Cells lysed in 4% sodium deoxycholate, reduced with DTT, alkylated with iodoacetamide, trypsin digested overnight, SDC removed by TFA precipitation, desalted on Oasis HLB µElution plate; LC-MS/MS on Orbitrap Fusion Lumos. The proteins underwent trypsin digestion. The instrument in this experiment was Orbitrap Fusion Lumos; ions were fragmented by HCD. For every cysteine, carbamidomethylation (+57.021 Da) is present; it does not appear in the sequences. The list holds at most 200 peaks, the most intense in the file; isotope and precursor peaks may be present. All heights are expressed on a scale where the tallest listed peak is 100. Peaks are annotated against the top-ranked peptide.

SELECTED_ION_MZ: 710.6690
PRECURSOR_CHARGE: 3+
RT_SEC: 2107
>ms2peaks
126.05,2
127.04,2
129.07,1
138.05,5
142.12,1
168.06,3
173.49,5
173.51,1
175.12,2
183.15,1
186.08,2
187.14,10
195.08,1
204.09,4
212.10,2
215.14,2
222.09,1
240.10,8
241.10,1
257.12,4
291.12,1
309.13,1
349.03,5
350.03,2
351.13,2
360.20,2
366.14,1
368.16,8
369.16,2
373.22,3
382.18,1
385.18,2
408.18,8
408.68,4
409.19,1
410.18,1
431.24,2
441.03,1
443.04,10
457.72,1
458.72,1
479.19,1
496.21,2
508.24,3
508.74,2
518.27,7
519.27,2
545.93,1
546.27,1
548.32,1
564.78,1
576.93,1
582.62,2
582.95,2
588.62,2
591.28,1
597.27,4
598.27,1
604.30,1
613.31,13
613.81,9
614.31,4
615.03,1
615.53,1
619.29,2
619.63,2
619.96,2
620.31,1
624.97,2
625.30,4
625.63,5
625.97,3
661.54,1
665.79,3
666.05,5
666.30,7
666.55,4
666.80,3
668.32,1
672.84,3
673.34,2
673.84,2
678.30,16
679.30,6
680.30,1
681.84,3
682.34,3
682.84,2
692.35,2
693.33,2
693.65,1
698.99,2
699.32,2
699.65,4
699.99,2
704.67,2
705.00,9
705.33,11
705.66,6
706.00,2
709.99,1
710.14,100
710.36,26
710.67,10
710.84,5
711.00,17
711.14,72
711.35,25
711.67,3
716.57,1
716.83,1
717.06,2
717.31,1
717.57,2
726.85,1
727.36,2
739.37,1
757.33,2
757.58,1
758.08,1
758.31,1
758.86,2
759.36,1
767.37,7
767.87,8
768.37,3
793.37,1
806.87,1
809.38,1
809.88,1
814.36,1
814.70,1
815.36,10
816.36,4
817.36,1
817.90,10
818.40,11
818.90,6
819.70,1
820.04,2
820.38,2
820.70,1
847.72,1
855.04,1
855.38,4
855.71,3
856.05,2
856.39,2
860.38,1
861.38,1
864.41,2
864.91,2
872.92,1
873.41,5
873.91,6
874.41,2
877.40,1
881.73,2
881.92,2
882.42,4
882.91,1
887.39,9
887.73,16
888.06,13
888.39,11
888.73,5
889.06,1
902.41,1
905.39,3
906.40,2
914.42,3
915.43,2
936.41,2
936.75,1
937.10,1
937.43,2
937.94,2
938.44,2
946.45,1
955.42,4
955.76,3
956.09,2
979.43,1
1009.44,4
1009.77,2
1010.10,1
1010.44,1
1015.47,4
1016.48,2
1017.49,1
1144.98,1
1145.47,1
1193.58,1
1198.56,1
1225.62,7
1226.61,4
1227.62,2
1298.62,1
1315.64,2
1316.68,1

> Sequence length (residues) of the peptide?
Peptide length = 20 residues.

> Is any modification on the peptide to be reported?
Yes, list cyclisation to pyroglutamate on the N-terminus.

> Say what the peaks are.
precursor+++ isotope 711.00, y(7) 678.30, y(12)++ 613.31, precursor-NH3+++ isotope 705.33, y(16)++ isotope 818.40, y(8) 815.36, y(16)++ 817.90, int IT-CO 187.14, precursor+++ 710.67, y(12)++ isotope 613.81, precursor-NH3+++ 705.00, b(3) 368.16, b(2) 240.10, y(15)++ isotope 767.87, y(8)++ 408.18, y(15)++ 767.37, y(6) 518.27, y(12) 1225.62, y(16)++ 2nd isotope 818.90, y(7) isotope 679.30, precursor-NH3+++ 2nd isotope 705.66, y(17)-NH3++ isotope 873.91, y(17)-NH3++ 873.41, y(12) isotope 1226.61, y(8) isotope 816.36, y(12)++ 2nd isotope 614.31, y(8)++ isotope 408.68, y(10) 1015.47, b(5) 597.27, int QQ 257.12, y(15)++ 2nd isotope 768.37, y(13)-H2O++ 672.84, y(13)++ isotope 682.34, y(13)++ 681.84, y(10)++ 508.24, b(8) 905.39, y(9) 914.42, y(5) 431.24, y(10) isotope 1016.48, b(3)-NH3 351.13, y(18)-NH3++ 937.43, y(6) isotope 519.27, b(4) 496.21, int QQQ 385.18, a(2) 212.10, y(12) 2nd isotope 1227.62, y(13)-H2O++ isotope 673.34, y(17)-NH3++ 2nd isotope 874.41, y(18)-NH3++ isotope 937.94, precursor-H2O+++ 704.67, y(1) 175.12, b(3) isotope 369.16, y(17)++ 881.92, y(13)-H2O++ 2nd isotope 673.84, y(10)++ isotope 508.74, y(9) isotope 915.43, int IT 215.14, y(18)-NH3++ 2nd isotope 938.44, y(4) 360.20, b(12) 1315.64, y(13)++ 2nd isotope 682.84, b(8) isotope 906.40, precursor-NH3+++ 3rd isotope 706.00, y(15)-NH3++ 758.86, y(8)++ 2nd isotope 409.19, int AG 129.07, int GNH 309.13, y(11)++ 564.78, y(16)-NH3++ 809.38, b(12)-NH3 1298.62, y(9)++ 457.72, y(17)-H2O++ 872.92, y(16)-NH3++ isotope 809.88, b(5) isotope 598.27, b(16)-NH3++ 877.40, y(8) 2nd isotope 817.36, int TGNH 410.18, y(7) 2nd isotope 680.30, y(10) 2nd isotope 1017.49, b(11)-H2O 1198.56, b(4)-NH3 479.19, b(14)++ 806.87, b(2)-H2O 222.09, int PITVH 548.32, b(2) isotope 241.10, b(13)++ 726.85

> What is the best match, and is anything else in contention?
[Gln->pyro-Glu]-QQQQTGNHPITVHCSAGAGR
Reliability: 0.99
Not ruled out: none found

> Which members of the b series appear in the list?
b2, b3, b4, b5, b8, b12, b13 and b14.